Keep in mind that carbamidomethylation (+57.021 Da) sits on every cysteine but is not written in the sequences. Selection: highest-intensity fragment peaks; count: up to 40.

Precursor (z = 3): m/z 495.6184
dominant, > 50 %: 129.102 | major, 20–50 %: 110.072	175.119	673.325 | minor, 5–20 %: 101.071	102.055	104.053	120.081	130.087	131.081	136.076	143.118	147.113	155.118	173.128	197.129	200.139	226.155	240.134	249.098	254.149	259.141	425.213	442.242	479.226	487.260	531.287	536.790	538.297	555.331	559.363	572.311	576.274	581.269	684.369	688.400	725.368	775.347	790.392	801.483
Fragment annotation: 147.113 y1, 559.363 y5, 688.400 y6, 801.483 y7, 200.139 b2, 442.242 b4, 555.331 b5, 684.369 b6, 129.102 y1-H2O, 130.087 y1-NH3, 425.213 b4-NH3, 538.297 b5-NH3, 101.071 Imm-Q, 102.055 Imm-E
Possible identities:
#1 KANQIEIEGQKVK	high, 99%
Elemental formula: C64H113N19O21 | Precursor error: -1.7 ppm | Matched intensity: 48% | Bond coverage: 7 of 12 | Protein: Uncharacterized protein (DPMN_034226, A0A9D4M8K8) | Location: 176-188 | Order taken from the database: K1-A2, N3-Q4, G9-V12

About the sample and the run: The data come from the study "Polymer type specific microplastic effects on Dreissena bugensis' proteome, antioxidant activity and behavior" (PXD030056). Sample organism: Dreissena rostriformis bugensis. Sample conditions: material: digestive gland. Proteins were proteolysed with trypsin. The spectra were recorded on Q Exactive HF-X.